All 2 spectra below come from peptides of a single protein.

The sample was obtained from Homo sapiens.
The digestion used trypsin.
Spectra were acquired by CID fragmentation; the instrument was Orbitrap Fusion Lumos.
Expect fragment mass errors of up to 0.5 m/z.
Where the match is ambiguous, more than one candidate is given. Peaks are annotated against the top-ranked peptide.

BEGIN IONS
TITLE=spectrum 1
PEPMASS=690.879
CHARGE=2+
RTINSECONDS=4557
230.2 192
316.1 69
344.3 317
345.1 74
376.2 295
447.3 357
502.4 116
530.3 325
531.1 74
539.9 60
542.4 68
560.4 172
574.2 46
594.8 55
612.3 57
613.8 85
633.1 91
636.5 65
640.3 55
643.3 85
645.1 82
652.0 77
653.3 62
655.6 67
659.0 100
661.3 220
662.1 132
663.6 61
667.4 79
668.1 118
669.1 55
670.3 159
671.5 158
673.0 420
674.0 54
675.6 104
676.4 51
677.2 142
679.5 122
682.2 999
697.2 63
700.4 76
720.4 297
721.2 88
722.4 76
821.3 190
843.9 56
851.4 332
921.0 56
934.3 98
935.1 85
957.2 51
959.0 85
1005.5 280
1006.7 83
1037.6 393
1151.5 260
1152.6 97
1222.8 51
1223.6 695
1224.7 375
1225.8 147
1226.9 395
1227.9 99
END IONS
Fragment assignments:
376.2: y1
447.3: y2
560.4: y3
720.4: y4
851.4: y5
1037.6: y6
344.3: b1
530.3: b2
661.3: b3
821.3: b4
934.3: b5
1005.5: b6
542.4: y3-18
643.3: b3-18
316.1: a1
502.4: a2
682.2: prec-18(2+)
531.1: b2 M+1
721.2: y4 M+1
1006.7: b6 M+1
Likeliest peptide: (+229.16)-NWMC(+57.02)LAK(+229.16)
Confidence in the match: 0.99

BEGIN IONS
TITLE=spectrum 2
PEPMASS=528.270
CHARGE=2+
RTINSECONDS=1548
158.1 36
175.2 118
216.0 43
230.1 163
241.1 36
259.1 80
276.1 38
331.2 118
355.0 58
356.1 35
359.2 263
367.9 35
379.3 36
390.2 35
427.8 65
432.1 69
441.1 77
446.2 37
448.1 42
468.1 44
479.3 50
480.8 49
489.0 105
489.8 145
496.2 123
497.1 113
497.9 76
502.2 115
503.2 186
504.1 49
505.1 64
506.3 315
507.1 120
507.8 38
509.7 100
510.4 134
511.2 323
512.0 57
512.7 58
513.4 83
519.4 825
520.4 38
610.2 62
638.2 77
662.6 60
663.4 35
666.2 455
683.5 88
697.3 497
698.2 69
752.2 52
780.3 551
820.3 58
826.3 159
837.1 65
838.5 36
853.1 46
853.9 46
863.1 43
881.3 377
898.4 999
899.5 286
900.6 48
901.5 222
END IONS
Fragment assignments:
175.2: y1
276.1: y2
390.2: y3
610.2: y5
697.3: y6
359.2: b1
446.2: b2
503.2: b3
666.2: b4
780.3: b5
881.3: b6
158.1: y1-17
259.1: y2-17
331.2: a1
519.4: prec-18(2+)
504.1: b3 M+1
698.2: y6 M+1
Likeliest peptide: (+229.16)-ESGYNTR
Confidence in the match: 0.98

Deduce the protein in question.
Lysozyme C (LYZ, P61626).

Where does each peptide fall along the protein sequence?
NWMCLAK (45-51), ESGYNTR (53-59).

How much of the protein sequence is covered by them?
Residue count: 14 covered of 148 total (9%).